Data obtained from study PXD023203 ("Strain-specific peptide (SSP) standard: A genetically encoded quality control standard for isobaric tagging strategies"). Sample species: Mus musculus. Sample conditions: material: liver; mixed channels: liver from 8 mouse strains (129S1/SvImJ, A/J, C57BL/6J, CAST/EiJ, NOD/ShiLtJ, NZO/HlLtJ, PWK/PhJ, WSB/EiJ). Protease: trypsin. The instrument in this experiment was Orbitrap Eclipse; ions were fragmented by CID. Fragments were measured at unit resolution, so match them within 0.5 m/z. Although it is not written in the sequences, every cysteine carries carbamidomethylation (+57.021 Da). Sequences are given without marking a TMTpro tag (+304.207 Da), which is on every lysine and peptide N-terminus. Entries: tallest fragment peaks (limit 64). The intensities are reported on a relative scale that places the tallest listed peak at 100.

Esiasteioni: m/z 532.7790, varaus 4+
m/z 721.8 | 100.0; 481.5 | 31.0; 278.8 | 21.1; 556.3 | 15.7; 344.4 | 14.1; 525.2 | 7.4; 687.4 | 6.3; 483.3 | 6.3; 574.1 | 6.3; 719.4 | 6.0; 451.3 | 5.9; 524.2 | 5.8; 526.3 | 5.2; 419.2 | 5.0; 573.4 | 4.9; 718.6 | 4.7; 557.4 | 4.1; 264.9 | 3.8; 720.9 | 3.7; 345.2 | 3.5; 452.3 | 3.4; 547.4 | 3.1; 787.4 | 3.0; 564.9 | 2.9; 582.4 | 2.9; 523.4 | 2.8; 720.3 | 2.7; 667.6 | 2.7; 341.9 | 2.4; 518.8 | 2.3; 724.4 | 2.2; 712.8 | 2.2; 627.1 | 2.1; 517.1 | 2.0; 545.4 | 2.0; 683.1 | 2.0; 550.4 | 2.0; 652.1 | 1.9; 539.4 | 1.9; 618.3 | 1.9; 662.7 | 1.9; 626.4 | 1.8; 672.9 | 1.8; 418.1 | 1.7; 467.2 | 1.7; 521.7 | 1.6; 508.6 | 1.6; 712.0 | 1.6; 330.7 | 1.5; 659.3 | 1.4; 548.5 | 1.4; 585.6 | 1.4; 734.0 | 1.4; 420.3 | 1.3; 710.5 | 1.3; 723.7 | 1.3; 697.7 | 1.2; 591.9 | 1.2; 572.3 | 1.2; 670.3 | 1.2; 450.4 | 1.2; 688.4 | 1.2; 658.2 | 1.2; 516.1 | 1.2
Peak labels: b2^2 at 278.8, b3^2 at 344.4, b1 at 419.2, b1+i at 420.3, y12^3 at 481.5, y8^2 at 483.3, y4 at 545.4, b2 at 556.3, b2+i at 557.4, b9^2 at 667.6, b3 at 687.4, b3+i at 688.4, y12^2 at 721.8
Proposed peptide: NHMPYTDAVLHEIQR (prob. 0.99)
Elemental formula: C87[13C]7H147N25[15N]2O27S | Monoisotopic mass: 2127.0856 Da | Bonds covered: 6 of 14 | Source protein: Cytochrome P450 2C70 (Cyp2c70, Q91W64) | Species: Mus musculus | Precursor neutral mass: 2127.087 Da